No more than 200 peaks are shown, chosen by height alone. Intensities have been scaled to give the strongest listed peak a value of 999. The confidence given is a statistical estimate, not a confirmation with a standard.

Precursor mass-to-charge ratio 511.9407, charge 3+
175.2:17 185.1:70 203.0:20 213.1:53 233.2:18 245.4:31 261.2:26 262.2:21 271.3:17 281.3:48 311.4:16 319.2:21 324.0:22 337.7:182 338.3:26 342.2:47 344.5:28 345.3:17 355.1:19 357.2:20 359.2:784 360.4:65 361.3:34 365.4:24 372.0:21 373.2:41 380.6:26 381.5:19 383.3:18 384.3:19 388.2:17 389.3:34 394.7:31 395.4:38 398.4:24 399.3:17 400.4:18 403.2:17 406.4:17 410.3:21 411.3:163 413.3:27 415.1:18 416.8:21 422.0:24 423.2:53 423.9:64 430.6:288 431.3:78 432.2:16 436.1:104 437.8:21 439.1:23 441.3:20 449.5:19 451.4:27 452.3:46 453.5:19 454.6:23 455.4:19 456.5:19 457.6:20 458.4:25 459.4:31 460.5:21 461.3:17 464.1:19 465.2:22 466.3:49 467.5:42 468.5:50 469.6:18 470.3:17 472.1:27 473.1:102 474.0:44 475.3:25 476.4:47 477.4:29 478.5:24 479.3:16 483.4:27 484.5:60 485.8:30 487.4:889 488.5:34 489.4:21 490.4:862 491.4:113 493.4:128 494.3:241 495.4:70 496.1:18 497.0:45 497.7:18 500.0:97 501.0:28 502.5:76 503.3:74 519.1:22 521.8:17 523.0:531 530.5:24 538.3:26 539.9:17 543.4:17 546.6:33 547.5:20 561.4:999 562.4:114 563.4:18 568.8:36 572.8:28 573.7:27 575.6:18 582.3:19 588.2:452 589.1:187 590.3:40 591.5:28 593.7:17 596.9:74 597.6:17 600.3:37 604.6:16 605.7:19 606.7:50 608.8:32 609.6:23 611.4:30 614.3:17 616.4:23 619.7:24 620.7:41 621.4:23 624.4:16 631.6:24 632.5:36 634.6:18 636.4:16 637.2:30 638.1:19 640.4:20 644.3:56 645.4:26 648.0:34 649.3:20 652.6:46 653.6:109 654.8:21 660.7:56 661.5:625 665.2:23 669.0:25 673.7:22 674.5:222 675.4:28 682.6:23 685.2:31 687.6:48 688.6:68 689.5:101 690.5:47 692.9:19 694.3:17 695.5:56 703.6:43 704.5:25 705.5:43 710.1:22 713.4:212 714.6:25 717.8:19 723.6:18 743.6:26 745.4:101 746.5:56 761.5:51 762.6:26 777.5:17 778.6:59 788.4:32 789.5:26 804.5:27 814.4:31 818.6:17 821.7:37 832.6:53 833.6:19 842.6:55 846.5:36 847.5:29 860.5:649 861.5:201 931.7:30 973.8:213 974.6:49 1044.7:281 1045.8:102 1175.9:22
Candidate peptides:
#1 VIEGGSGLFIAMPSR (0.99)
Elemental formula: C68H112N18O20S | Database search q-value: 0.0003 | Observed mass: 1532.800 Da | Residues the ladder does not order: V1-I2, E3-G7, P13-R15
Fragment assignments: y6 2+ (337.7); y3 (359.2); y3 M+1 (360.4); y7 2+ (411.3); b9 2+ (430.6); b10 2+ (487.4); y4 (490.4); y4 M+1 (491.4); b11 2+ (523.0); y5 (561.4); y5 M+1 (562.4); b7 (600.3); y13 2+ (661.5); y6 (674.5); y6 M+1 (675.4); b8 (713.4); b8 M+1 (714.6); b9 (860.5); b9 M+1 (861.5); b10 (973.8); b11 (1044.7); b11 M+1 (1045.8)

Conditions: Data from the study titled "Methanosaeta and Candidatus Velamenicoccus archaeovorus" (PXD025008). Recorded for this sample: run type: fraction series; organism: Methanosaeta and Candidatus Velamenicoccus archaeovorus (enrichment culture); material: cells; medium: methanogenic medium with limonene as carbon source; fraction: gel slice 10. Protein digestion was performed with trypsin. The measurements used LTQ Orbitrap Velos as the mass spectrometer and CID for fragmentation. Fragments were measured at unit resolution, so match them within 0.5 m/z.